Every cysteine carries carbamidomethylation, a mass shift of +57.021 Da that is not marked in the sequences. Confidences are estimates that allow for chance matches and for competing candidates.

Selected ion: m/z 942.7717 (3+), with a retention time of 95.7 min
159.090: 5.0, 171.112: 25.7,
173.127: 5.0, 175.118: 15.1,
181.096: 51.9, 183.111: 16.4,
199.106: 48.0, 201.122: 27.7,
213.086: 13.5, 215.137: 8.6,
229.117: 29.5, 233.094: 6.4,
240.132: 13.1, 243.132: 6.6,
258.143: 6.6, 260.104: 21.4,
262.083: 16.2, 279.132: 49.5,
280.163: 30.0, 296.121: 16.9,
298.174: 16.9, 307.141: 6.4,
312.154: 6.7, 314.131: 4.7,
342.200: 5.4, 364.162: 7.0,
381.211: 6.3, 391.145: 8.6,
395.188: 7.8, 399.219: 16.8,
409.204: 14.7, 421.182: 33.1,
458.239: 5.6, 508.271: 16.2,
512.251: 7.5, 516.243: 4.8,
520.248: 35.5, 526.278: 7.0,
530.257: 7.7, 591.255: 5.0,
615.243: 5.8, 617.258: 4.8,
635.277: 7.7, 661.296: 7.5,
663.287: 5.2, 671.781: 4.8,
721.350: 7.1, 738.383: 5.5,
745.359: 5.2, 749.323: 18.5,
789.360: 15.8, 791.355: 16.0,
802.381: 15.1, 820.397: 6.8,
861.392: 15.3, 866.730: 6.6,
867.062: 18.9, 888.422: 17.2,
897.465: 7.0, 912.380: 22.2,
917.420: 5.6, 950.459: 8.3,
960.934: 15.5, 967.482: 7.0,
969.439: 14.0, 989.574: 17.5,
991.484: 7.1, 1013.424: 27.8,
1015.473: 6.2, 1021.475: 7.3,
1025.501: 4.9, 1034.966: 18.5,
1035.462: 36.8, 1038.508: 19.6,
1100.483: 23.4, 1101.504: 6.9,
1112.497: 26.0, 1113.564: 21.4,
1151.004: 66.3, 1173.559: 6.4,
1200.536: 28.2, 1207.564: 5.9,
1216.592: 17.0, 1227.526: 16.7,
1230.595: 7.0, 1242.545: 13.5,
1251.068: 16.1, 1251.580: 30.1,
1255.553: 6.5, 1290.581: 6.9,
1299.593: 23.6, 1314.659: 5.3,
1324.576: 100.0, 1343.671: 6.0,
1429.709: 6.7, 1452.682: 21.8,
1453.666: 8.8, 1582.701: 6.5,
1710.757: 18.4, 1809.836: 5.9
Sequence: no confident match
Observed mass: 2825.293 Da

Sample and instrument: Peptides were generated by digestion with trypsin. Fragmentation: HCD; instrument: Q Exactive.